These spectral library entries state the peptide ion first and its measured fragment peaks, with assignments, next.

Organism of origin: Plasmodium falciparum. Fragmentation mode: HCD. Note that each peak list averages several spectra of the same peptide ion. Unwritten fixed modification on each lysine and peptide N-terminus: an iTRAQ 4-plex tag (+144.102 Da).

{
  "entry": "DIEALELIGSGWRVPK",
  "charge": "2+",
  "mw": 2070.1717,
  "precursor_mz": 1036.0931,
  "moz": [129.102,136.076,145.108,173.516,175.108,175.119,185.128,187.144,188.152,213.087,215.139,230.199,243.135,258.194,260.137,291.216,306.149,314.172,344.128,345.227,373.221,377.267,388.269,405.263,421.176,474.268,487.337,490.352,500.260,502.264,518.229,518.347,520.229,544.263,545.306,555.290,571.296,572.302,573.302,615.337,628.885,629.384,631.315,643.334,643.439,648.350,657.346,658.391,662.325,686.386,730.426,747.417,785.466,787.434,792.932,797.430,814.432,815.429,824.125,829.518,842.464,842.966,849.986,869.509,871.487,886.541,899.477,900.516,906.531,907.031,928.513,955.563,970.551,973.574,995.576,996.093,1012.572,1013.570,1018.588,1027.092,1027.594,1028.583,1029.597,1030.594,1041.595,1098.619,1126.658,1143.678,1256.763,1321.751,1367.783,1368.797,1385.806,1498.888,1569.927,1699.975],
  "i": [16,25,102,41,43,19,15,16,83,44,29,33,38,110,438,87,75,33,32,102,240,18,451,339,21,95,68,105,21,630,197,266,20,22,53,20,18,22,999,22,19,21,25,24,50,42,24,72,17,393,30,40,31,47,61,18,24,699,20,35,19,34,15,16,17,135,18,26,88,111,317,16,15,146,18,16,32,63,16,68,115,27,27,662,69,25,27,354,263,16,14,27,239,104,70,15],
  "assignment": ["","","intact tag","","","","internal-AL","","","","internal-IE-CO","","internal-IE","","b1+","y1+","","internal-IEA","","a2+","b2+","","y2+","","","a3+","y3+","","","b3+","","","","","a4+","b4-H2O+","","","b4+","","y10++","y10++ isotope","","","y4+","","","a5+","","b5+","","","y13++","a6+","b13++","","","b6+","","y5+","b14++","b14++ isotope","y14++","y6-NH3+","","y6+","","a7+","y15++","y15++ isotope","b7+","y7-H2O+","","y7+","","","","y8-NH3+","","prec-H2O++","prec-H2O++ isotope","","","y8+","b8+","b9+","y9-NH3+","y9+","y10+","","","","y11+","y12+","y13+",""]
}
ID confidence: 99%

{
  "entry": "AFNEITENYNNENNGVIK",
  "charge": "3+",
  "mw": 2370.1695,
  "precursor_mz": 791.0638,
  "moz": [101.071,102.055,104.053,110.072,129.103,130.087,133.044,133.061,136.076,143.119,145.109,147.113,171.077,173.057,175.120,181.061,183.114,183.150,184.073,185.057,185.093,188.151,197.129,199.072,200.141,201.124,202.083,203.104,212.068,212.104,213.088,215.140,216.099,216.146,217.083,226.083,226.120,227.068,228.135,228.183,229.094,229.119,230.078,231.099,233.093,244.094,245.078,246.194,250.120,259.153,262.120,278.115,286.116,291.216,301.201,327.132,341.111,341.147,344.124,345.143,358.138,363.217,375.132,388.269,401.716,402.248,404.301,405.260,410.722,420.259,449.264,477.260,503.370,518.345,560.392,578.308,604.300,606.304,613.798,657.410,674.435,675.430,691.396,702.363,719.389,771.454,776.405,788.480,802.427,820.437,899.511,900.502,917.523,931.471,949.480,1031.567,1046.503,1063.524,1128.585,1226.589],
  "i": [55,113,34,132,67,33,28,35,574,76,147,55,34,36,73,32,42,41,63,36,29,42,35,46,56,54,34,32,84,33,43,36,56,71,35,105,39,30,71,64,128,43,71,72,31,119,28,29,59,43,29,73,39,999,39,32,45,33,30,48,39,72,32,29,48,32,653,136,55,33,29,194,88,130,310,100,29,801,49,35,97,79,52,27,387,44,31,121,145,106,30,32,46,70,103,43,29,120,29,30],
  "assignment": ["","imm(E)","","","","","","","imm(Y)","","intact tag","","","","","","","","","","","a1+","internal-IT-H2O","","","","","internal-TE-CO","","","internal-TE-H2O","internal-IT","internal-NE-CO","b1+","","internal-NE-H2O","","","","","internal-NN","","","internal-TE","","internal-NE","","","internal-NY-CO","","internal-FN","internal-NY","internal-NNG","y1+","","internal-TEN-H2O","","","","internal-TEN","internal-NNE","b2+","","","","","y2+","","","","a3+","b3+","y3+","","y4+","a4+","","b4+","","y5-NH3+","y5+","y5+ isotope","a5+","b5-NH3+","b5+","y6-NH3+","","y6+","b6-H2O+","b6+","y7-H2O+","y7-NH3+","y7+","b7-H2O+","b7+","y8+","b8-NH3+","b8+","y9-NH3+","b9+"]
}
ID confidence: 99%

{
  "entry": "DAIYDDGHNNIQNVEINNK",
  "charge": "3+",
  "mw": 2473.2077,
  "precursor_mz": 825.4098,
  "moz": [110.072,127.087,129.103,133.061,136.076,145.108,156.077,167.093,173.056,175.120,181.061,183.113,184.072,185.057,186.124,188.151,195.041,195.088,198.088,199.072,200.140,201.099,201.124,202.083,212.067,212.104,214.120,216.099,226.083,226.119,228.135,228.183,229.094,229.119,230.078,243.110,244.094,252.111,259.153,260.137,280.130,291.216,297.157,301.201,303.180,309.085,325.152,326.111,331.175,342.178,343.163,388.233,402.248,404.301,405.260,416.264,420.259,423.176,424.159,444.260,493.231,502.236,502.277,516.233,519.304,559.257,560.213,564.250,573.256,579.330,607.326,607.767,616.279,621.273,621.765,630.277,632.388,664.311,672.822,678.312,686.819,722.351,742.337,743.421,744.411,750.850,761.432,771.416,799.359,799.859,807.870,837.379,860.500,894.401,957.521,974.543,1003.465,1031.456,1085.580,1102.603],
  "i": [999,71,103,58,332,395,45,72,61,89,47,56,144,61,68,134,54,81,65,53,106,52,62,79,190,61,84,91,126,46,116,261,300,56,137,96,122,97,78,366,53,964,72,73,112,53,86,53,544,125,61,140,47,89,499,299,51,49,63,611,73,361,153,349,777,72,53,71,555,50,152,123,206,70,207,668,392,117,102,57,161,272,55,115,93,82,368,55,46,49,82,228,161,314,74,177,47,53,140,135],
  "assignment": ["imm(H)","","","","imm(Y)","intact tag","","internal-GH-CO","internal-DG","","","","","","internal-NV-CO","","","internal-GH","","","internal-NI-CO","internal-NN-CO","internal-VE-CO","","","","internal-NV","","","","internal-NI","","internal-NN","internal-VE","","internal-QN","","internal-HN","","b1+","","y1+","","","a2+","","internal-NVE-H2O","","b2+","internal-NNI","internal-NVE","y2-NH3+","","","y2+","a3+","","internal-GHNN","internal-DGHN","b3+","","","y3-NH3+","b8++","y3+","","","b9-H2O++","b9++","a4+","b4+","","","b10-H2O++","b10-NH3++","b10++","y4+","","","b11-NH3++","b11++","b5+","b12-NH3++","y5-H2O+","y5-NH3+","b12++","y5+","","b13-NH3++","b13-NH3++ isotope","b13++","b6+","y6+","b7+","y7-NH3+","y7+","a8+","b8+","y8-NH3+","y8+"]
}
ID confidence: 99%

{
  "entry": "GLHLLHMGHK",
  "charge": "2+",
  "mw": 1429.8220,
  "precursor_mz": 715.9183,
  "moz": [101.087,104.111,110.071,136.075,143.596,145.105,145.110,174.101,175.118,197.239,202.129,215.138,223.155,228.111,248.507,251.150,260.134,269.105,273.134,284.101,287.218,290.079,291.213,301.127,315.213,334.706,364.232,377.252,382.964,390.754,391.247,424.276,428.272,429.269,441.771,445.918,452.272,455.768,472.283,481.283,481.782,485.293,487.262,490.280,514.177,521.787,535.784,537.360,540.802,551.290,554.801,558.810,565.355,567.224,586.308,595.335,595.834,600.305,616.270,616.334,633.415,635.543,635.842,643.863,650.344,650.433,655.938,668.405,678.439,695.752,706.853,706.911,748.429,753.391,753.498,781.495,787.501,815.391,815.499,848.461,862.397,866.476,901.469,910.528,946.530,979.557,1002.514,1003.561,1116.621,1138.504,1140.619,1142.905,1158.624,1199.610,1201.544,1229.685,1244.863,1267.170,1285.581,1286.726],
  "i": [68,58,278,81,48,175,462,56,112,48,76,50,75,48,46,87,174,64,73,53,112,106,761,92,249,142,69,134,53,52,93,412,355,56,90,77,999,252,55,78,123,570,70,176,59,199,422,244,82,51,171,184,709,50,253,104,109,793,68,731,50,49,70,78,77,66,53,108,399,55,62,133,102,787,57,61,185,92,245,84,61,619,48,134,93,492,77,73,157,83,106,52,97,97,48,73,56,57,129,336],
  "assignment": ["","","imm(H)","","","","intact tag","","","","b1+","","internal-LH-CO","","","internal-LH","","internal-HM","","","a2+","","y1+","","b2+","","internal-LHL","","","","","a3+","y2+","y2+ isotope","","","b3+","","","","","y3+","","y7++","","","","a4+","","","","y8++","b4+","","","","","","","y4+","","","","","","","","","b5+","","","prec-H2O++","","y5+","","","a6+","","b6+","","","y6+","","","b7+","y7+","","b8+","y8+","","b9+","","","","","y9+","","","",""]
}
ID confidence: 99%